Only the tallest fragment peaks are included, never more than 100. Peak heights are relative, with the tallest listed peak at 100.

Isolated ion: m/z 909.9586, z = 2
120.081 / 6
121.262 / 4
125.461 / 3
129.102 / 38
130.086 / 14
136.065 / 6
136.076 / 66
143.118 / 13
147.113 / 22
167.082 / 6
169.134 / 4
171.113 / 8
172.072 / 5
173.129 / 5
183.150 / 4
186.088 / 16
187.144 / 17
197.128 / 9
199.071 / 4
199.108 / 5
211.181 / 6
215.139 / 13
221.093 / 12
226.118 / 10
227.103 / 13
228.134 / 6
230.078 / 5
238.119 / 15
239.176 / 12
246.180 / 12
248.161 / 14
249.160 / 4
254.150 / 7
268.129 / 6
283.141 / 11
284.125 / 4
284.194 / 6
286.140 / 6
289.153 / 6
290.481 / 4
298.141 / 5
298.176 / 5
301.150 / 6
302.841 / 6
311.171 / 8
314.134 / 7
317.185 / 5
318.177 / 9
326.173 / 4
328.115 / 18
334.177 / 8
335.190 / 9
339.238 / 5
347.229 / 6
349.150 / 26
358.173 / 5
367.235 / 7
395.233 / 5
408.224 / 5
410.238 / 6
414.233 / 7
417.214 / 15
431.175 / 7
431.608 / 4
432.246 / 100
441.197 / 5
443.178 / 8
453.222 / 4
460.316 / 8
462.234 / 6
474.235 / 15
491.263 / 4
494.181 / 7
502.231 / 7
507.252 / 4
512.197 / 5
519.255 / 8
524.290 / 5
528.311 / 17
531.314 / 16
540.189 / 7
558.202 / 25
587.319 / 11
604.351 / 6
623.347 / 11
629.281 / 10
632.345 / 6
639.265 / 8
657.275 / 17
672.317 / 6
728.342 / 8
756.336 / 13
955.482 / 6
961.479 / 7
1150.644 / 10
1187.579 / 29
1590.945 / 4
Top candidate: GLYGQLPESEDVVPSTK
Probability: 0.99
Other candidates: n/a
Precursor mass error: -1.1 ppm | Observed mass: 1817.903 Da | Stretches of unproven order: G1-L2, G4-Q5, P7-E8, S9-V12
Assigned peaks:
ion	m/z
y1-H2O	129.102
y1-NH3	130.086
imm. Y	136.076
a2	143.118
y1	147.113
b2	171.113
y2	248.161
int(PST-H2O)	268.129
int(PST)	286.140
int(PES)	314.134
y3-H2O	317.185
b3	334.177
y3	335.190
int(YGQ)	349.150
y4-H2O	414.233
int(SEDV)	431.175
y4	432.246
int(PESE)	443.178
int(LYGQ)	462.234
a5	491.263
b5-NH3	502.231
b5	519.255
y5	531.314
int(PESED)	558.202
b6	632.345
int(PESEDV)	657.275
y9	961.479
y11	1187.579

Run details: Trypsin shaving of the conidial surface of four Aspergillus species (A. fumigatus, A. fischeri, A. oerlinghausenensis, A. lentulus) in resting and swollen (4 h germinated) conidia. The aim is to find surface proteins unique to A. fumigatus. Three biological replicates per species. Sample details: material: conidial surface peptides (trypsin shaving); medium: potato dextrose agar. Peptides were produced with trypsin as the protease. The instrument was Q Exactive HF.